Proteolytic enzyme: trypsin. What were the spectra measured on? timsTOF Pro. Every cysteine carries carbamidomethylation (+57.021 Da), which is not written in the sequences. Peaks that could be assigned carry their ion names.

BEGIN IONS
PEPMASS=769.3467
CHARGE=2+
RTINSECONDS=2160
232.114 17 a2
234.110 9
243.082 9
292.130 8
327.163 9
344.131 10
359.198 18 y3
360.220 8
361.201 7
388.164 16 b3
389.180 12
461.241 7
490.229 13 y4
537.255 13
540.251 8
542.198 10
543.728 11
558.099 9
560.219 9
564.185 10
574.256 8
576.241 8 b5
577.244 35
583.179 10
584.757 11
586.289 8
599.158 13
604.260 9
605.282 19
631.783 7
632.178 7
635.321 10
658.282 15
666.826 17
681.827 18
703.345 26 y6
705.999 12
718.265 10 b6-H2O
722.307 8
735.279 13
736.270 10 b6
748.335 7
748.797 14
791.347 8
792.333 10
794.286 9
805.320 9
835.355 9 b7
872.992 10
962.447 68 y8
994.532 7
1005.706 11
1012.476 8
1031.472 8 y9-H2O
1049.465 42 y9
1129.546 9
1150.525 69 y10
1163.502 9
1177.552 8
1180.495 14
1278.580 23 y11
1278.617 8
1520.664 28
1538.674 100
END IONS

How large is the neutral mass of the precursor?
The value is 1536.679 Da, the product of (m/z − 1.00728) and 2.

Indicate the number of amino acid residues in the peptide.
13 residues long.

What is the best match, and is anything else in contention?
CVQTSCVVNMPDK
Match confidence: 0.99
Runners-up: none close

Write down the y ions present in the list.
y3, y4, y6, y8, y9, y10 and y11.

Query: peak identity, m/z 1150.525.
The peak at m/z 1150.525 is the ion y10, which here means the last 10 residues (TSCVVNMPDK), charge 1+.